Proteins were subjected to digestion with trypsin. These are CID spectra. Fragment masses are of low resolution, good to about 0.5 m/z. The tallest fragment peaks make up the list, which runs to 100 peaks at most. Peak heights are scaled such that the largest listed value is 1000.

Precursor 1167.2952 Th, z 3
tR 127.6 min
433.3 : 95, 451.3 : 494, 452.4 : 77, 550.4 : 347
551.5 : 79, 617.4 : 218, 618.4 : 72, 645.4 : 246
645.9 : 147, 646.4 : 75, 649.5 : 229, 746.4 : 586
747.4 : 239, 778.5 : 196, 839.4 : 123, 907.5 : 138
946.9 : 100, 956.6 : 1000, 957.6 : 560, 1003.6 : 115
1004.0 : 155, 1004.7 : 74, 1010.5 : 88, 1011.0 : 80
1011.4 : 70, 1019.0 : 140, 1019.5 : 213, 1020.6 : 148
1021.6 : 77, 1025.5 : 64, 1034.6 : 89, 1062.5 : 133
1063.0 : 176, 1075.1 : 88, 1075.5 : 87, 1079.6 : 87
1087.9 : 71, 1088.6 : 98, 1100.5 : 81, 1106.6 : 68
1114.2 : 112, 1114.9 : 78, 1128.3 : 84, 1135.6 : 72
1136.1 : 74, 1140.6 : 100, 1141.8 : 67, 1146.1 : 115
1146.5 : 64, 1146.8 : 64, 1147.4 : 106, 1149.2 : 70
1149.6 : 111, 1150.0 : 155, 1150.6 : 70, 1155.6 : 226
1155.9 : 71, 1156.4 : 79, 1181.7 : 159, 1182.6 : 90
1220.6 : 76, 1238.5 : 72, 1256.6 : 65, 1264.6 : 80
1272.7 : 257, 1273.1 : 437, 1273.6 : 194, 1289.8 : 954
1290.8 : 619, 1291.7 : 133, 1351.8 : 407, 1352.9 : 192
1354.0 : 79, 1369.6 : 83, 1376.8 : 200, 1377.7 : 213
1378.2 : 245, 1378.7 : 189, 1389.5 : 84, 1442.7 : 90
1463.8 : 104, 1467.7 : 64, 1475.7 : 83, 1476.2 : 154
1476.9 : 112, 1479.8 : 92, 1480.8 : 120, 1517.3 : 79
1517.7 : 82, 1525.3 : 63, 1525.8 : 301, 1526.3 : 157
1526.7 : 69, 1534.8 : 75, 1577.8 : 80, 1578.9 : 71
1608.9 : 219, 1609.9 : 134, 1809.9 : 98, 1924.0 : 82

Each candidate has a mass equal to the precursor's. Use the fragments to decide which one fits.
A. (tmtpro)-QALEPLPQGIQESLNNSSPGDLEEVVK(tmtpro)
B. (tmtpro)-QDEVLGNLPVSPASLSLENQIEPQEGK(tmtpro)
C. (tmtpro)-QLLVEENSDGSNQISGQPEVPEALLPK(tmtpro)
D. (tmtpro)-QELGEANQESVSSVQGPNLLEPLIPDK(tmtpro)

Candidate A. A count of matched b and y ions gives 28 for A, 8 for B, 7 for C and 5 for D.

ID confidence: 99%
Peaks accounted for: 433.3: b1; 451.3: y1; 452.4: y1 M+1; 550.4: y2; 551.5: y2 M+1; 617.4: b3; 618.4: b3 M+1; 645.4: y9++; 649.5: y3; 746.4: b4; 747.4: b4 M+1; 778.5: y4; 907.5: y5; 946.9: y15++; 956.6: b6; 957.6: b6 M+1; 1011.0: y16++; 1019.5: b16++; 1020.6: y6; 1021.6: y6 M+1; 1062.5: b17++; 1075.1: y17++; 1135.6: y7; 1181.7: b8; 1182.6: b8 M+1; 1220.6: b9-H2O; 1273.1: y21++; 1289.8: y9; 1290.8: y9 M+1; 1351.8: b10; 1352.9: b10 M+1; 1376.8: y10; 1378.2: y23++; 1442.7: y24++; 1463.8: y11; 1475.7: b25++; 1479.8: b11; 1577.8: y12; 1578.9: y12 M+1; 1608.9: b12; 1609.9: b12 M+1